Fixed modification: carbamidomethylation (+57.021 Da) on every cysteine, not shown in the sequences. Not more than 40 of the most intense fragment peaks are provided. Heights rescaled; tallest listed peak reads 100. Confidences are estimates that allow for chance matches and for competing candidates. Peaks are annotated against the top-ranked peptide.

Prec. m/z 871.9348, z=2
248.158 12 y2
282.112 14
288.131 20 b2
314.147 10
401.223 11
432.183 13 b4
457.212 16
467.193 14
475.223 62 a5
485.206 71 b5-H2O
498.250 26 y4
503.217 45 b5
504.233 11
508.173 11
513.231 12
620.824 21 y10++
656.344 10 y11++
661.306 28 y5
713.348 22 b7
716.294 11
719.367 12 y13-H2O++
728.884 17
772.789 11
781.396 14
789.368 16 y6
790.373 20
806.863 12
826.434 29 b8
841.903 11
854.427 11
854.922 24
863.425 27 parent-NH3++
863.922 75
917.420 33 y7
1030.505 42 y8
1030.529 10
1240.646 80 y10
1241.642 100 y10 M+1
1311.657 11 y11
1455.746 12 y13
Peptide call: WTGSAPILQQYYSTK (near certain)
Chemical formula: C81H119N19O24; Calculated mass: 1741.8675 Da; Mass error: -7.2 ppm; Cleavages seen: 9 of 14; Measured neutral mass: 1741.855 Da

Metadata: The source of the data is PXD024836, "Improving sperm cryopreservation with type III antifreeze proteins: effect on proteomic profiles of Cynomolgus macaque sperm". enzyme=trypsin. The measurements were made on timsTOF Pro.